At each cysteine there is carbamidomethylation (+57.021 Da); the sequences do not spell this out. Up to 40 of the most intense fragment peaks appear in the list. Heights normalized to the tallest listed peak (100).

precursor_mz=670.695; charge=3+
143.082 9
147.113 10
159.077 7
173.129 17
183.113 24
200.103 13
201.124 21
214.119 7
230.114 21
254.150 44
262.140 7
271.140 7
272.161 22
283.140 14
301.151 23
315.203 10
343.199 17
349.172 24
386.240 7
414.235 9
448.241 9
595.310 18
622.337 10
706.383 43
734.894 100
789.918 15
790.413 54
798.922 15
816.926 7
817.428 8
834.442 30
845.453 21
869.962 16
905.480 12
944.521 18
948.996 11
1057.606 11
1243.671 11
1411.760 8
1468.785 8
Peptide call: LSAAAQGPAGEIVHIFVSDK (99%)
Modifications: none
Molecular formula: C90H144N24O28
Calculated monoisotopic mass: 2009.0582 Da
Assigned peaks: internal AA at 143.082, y1 at 147.113, internal SA at 159.077, a2 at 173.129, b2-H2O at 183.113, internal AQ at 200.103, b2 at 201.124, internal AAA at 214.119, internal SAA at 230.114, b3-H2O at 254.150, y2 at 262.140, internal AAQ at 271.140, b3 at 272.161, internal QGP at 283.140, internal SAAA at 301.151, a4 at 315.203, b4 at 343.199, y3 at 349.172, a5 at 386.240, b5 at 414.235, y4 at 448.241, y5 at 595.310, y11++ at 622.337, y13++ at 706.383, y14++ at 734.894, y15-H2O++ at 789.918, y15-NH3++ at 790.413, y15++ at 798.922, y16++ at 834.442, y7 at 845.453, y17++ at 869.962, y18++ at 905.480, y8 at 944.521, y19++ at 948.996, y9 at 1057.606, y11 at 1243.671, y13 at 1411.760, y14 at 1468.785

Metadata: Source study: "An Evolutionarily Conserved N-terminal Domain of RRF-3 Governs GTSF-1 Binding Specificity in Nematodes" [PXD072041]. The study covers Caenorhabditis briggsae and Pristionchus pacificus. The proteins had been digested by trypsin. MS/MS on Q Exactive Plus, fragmentation by HCD.